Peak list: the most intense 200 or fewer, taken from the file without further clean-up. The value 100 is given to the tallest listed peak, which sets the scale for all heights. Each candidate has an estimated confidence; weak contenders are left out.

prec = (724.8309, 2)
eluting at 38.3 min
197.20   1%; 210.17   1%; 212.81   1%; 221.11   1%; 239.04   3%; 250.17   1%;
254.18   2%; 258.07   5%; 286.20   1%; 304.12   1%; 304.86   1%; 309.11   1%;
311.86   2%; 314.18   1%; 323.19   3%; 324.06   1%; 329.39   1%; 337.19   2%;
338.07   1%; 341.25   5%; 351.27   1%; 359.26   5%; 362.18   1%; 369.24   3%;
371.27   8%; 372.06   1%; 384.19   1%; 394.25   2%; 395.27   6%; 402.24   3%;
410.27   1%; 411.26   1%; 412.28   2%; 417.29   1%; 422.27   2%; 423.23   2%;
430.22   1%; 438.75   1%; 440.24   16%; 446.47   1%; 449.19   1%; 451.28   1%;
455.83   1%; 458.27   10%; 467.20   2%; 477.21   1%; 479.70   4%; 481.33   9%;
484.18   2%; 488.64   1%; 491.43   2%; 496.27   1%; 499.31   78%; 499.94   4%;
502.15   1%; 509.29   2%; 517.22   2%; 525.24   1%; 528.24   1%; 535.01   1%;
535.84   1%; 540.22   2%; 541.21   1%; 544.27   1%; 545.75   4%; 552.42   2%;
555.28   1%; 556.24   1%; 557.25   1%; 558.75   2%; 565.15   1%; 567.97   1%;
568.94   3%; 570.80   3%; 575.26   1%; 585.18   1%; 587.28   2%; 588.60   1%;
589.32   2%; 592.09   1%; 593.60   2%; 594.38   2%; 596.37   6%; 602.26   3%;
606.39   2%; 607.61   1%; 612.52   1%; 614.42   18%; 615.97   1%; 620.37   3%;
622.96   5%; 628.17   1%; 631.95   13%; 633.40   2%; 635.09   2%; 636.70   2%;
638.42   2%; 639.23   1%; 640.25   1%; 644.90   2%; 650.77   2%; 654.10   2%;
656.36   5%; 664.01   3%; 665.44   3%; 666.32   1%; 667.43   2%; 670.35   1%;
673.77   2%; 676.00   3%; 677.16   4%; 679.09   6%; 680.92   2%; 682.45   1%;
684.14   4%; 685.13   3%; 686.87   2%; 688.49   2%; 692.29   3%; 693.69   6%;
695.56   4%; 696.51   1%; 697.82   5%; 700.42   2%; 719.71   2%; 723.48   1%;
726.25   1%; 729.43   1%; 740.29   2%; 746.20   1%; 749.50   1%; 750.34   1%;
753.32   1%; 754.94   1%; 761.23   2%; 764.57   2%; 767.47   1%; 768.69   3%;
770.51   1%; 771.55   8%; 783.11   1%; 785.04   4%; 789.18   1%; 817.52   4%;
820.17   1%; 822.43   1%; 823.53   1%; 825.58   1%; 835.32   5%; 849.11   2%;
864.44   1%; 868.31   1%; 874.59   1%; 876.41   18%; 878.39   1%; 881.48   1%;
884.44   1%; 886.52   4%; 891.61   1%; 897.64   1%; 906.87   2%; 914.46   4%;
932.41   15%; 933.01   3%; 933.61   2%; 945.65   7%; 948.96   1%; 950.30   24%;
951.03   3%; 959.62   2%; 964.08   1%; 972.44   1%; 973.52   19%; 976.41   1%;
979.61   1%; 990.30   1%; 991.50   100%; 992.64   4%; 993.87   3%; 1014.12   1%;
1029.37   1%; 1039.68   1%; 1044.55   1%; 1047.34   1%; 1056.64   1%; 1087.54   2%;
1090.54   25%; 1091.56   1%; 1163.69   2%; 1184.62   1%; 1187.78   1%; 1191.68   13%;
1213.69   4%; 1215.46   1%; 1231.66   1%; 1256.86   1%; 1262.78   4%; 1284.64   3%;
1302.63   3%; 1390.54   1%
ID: GEATVS[Formyl]FDDPPSAK
Certainty: 90%
Elemental formula: C62H93N15O25 | Theoretical neutral mass: 1447.6467 Da | Precursor mass error: +0.4 ppm | Cleavages seen: 9 of 13 | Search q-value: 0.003
Peak labels: 258.07 = b3, 341.25 = b4-H2O, 359.26 = b4, 402.24 = y4, 440.24 = b5-H2O, 458.27 = b5, 481.33 = y5-H2O, 499.31 = y5, 545.75 = y10++, 614.42 = y6, 631.95 = y12++, 835.32 = b8, 876.41 = y8, 932.41 = b9-H2O, 950.30 = b9, 973.52 = y9-H2O, 991.50 = y9, 992.64 = y9 M+1, 1090.54 = y10, 1091.56 = y10 M+1, 1191.68 = y11, 1284.64 = b13-H2O, 1302.63 = b13

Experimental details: Proteins were digested with trypsin. Data acquired on LTQ Orbitrap Elite. Expect fragment mass errors of up to 0.5 m/z.